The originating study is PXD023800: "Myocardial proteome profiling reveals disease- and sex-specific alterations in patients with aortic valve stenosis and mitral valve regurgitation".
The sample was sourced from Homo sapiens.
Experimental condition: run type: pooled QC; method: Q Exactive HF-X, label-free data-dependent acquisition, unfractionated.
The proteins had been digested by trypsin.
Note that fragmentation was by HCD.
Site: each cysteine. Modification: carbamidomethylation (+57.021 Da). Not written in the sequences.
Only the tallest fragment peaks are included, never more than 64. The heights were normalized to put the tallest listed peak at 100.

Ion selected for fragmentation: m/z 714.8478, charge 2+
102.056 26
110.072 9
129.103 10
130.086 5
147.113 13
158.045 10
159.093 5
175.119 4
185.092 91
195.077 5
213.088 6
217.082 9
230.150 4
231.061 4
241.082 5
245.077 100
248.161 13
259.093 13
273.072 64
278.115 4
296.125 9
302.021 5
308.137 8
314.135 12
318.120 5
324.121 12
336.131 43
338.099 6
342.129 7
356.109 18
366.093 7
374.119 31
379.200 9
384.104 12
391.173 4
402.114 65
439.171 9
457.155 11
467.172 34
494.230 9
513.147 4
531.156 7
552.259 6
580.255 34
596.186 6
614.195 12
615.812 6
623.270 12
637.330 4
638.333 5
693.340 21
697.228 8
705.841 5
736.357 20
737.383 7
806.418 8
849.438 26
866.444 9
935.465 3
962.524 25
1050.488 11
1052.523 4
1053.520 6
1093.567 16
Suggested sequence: [Gln->pyro-Glu]-QSHMLLIEDMTK - 99%
Formula: C61H101N15O20S2
Theoretical neutral mass: 1427.6789 Da
Intensity explained: 39%
Bonds covered: 10 of 11
Source protein: Titin (TTN, Q8WZ42)
Protein positions: 2408-2419
Organism: Homo sapiens
Residues whose order the peaks leave open: Q1-S2
Peak identities:
ion	m/z
y1	147.11
y2	248.16
y3	379.20
y4	494.23
y5	623.27
y6	736.36
y7	849.44
y8	962.52
y9	1093.57
y10 2+	615.81
b3	336.13
b4	467.17
b5	580.26
b6	693.34
b7	806.42
b8	935.47
b9	1050.49
y1-H2O	129.10
y1-NH3	130.09
y2-H2O	230.15
b3-H2O	318.12
a3	308.14
a5	552.26
p-H2O 2+	705.84
imm E	102.06
imm H	110.07